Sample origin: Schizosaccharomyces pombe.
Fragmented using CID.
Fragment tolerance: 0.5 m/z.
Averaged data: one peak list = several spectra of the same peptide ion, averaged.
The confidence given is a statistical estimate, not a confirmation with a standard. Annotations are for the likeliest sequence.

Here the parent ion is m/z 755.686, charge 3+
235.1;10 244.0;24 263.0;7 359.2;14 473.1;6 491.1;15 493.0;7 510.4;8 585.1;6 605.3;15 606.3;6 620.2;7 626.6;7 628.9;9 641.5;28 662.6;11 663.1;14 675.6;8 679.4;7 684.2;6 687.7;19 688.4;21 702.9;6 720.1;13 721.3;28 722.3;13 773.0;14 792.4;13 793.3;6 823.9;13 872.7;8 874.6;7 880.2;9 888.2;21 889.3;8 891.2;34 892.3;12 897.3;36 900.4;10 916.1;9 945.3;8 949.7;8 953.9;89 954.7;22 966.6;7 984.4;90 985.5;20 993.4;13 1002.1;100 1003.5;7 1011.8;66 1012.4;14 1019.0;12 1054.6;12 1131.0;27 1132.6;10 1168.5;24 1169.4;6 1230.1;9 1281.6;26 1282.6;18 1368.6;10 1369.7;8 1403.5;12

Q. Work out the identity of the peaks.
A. 244.0 y2 | 359.2 y3 | 605.3 y5 | 897.3 y7 | 984.4 y8 | 493.0 y8++ | 687.7 y11++ | 773.0 y13++ | 1002.1 y17++ | 263.0 b2 | 620.2 b5 | 721.3 b6 | 792.4 b7 | 891.2 b8 | 1054.6 b9 | 1168.5 b10 | 585.1 b10++ | 1281.6 b11 | 641.5 b11++ | 1368.6 b12 | 1011.8 b17++ | 880.2 y7-NH3 | 235.1 a2 | 953.9 b16++ or y16++ | 722.3 b6 isotope | 793.3 b7 isotope | 892.3 b8 isotope | 985.5 y8 isotope | 1169.4 b10 isotope | 1282.6 b11 isotope | 1369.7 b12 isotope

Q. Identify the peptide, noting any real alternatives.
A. DFPLFTAVYNISYEDMDPK (confidence 99%)

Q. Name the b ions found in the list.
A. b2, b5, b6, b7, b8, b9, b10, b11, b12 and b17.

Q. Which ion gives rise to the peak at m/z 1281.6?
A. m/z 1281.6 is b11: the first 11 residues (DFPLFTAVYNI), charge 1+.